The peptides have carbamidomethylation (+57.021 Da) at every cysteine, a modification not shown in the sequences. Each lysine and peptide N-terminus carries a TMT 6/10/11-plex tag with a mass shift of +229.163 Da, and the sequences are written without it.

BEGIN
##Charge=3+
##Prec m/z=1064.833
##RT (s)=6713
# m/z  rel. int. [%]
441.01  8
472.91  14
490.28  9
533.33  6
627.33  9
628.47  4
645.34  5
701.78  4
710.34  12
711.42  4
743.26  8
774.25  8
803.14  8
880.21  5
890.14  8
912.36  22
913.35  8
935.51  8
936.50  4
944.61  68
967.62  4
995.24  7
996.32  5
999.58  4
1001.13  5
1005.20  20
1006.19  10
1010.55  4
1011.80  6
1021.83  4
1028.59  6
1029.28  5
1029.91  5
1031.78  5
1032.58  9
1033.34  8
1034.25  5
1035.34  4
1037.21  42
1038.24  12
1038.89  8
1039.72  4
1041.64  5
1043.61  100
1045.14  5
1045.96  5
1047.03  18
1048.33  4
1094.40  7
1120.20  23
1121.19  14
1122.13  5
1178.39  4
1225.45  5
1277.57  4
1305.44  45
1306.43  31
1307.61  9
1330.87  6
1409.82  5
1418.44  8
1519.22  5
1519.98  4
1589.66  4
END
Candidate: ESSPLFDDGQPWGEETEDGIM[Oxidation]HNK
How sure: secure, 99%
Also possible: none found
Monoisotopic mass: 3191.4759 Da
Bonds covered: 11 of 23
Source protein: Kinetochore protein NDC80 homolog (NDC80, O14777)
Residues: 200-223
Order not shown by the fragments: E1-L5, G9-Q10, P11-W12, G13-E14, T16-I20, N23-K24
Fragment assignments: 490.28 is y2+; 627.33 is y3+; 628.47 is y3+ M+1; 645.34 is y9++; 743.26 is b5+; 774.25 is y4+; 803.14 is y12++; 890.14 is b6+; 935.51 is y14-H2O++; 944.61 is y14++ or y6+; 1005.20 is b7+; 1006.19 is b7+ M+1; 1037.21 is y16++; 1094.40 is y17++; 1120.20 is b8+; 1121.19 is b8+ M+1; 1225.45 is y19++; 1305.44 is b10+; 1306.43 is b10+ M+1; 1418.44 is y10+

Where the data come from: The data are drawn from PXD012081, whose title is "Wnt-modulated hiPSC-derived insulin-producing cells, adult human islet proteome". Taxonomy: Homo sapiens. Sample conditions: run type: fraction series; material: hiPSC-derived pancreatic endocrine cells and adult pancreatic islets (mixed in TMT pool); extract: basic pH reversed-phase peptide fraction. The sample was digested using trypsin. Fragmentation was carried out by CID, with Orbitrap Fusion as the instrument. MS2 resolution: low (0.5 m/z tolerance).